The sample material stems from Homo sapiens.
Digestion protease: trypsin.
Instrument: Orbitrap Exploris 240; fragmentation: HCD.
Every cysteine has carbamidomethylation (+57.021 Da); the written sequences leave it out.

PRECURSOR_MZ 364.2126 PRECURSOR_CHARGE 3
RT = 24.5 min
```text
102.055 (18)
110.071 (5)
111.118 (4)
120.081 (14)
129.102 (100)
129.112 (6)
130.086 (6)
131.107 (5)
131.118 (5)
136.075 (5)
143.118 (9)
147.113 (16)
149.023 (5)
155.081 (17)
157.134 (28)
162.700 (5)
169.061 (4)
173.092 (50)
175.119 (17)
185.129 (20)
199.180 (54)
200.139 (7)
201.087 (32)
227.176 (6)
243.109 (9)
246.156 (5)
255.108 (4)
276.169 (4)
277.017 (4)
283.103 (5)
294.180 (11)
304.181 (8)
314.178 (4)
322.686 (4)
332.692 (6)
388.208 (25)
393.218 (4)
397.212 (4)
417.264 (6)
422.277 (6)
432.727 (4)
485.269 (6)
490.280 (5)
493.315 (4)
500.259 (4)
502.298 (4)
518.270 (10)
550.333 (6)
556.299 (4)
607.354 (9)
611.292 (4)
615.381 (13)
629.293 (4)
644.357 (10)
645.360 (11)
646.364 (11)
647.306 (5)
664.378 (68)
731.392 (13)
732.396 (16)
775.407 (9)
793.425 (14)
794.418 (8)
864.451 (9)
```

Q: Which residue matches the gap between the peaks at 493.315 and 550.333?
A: The gap is 57.018, which matches glycine (G), residue mass 57.021.

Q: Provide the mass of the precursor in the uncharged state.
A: 1089.616 Da, which is the difference m/z − 1.00728 multiplied by 3.

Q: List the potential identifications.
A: ILAEGGGAKFK (prob. 0.99)

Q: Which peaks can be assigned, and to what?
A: E immonium 102.055, F immonium 120.081, y1-H2O 129.102, y1-NH3 130.086, y1 147.113, a2 199.180, b2 227.176, int(GGGA) 243.109, y2-H2O 276.169, y2 294.180, y6 2+ 304.181, y7 2+ 332.692, y8-H2O 2+ 388.208, y8 2+ 397.212, y3 422.277, y9 2+ 432.727, y4 493.315, y5 550.333, y6 607.354, y7 664.378, y8-H2O 775.407, y8 793.425, y9 864.451

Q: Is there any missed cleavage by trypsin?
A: 1; cleavage was missed after K9.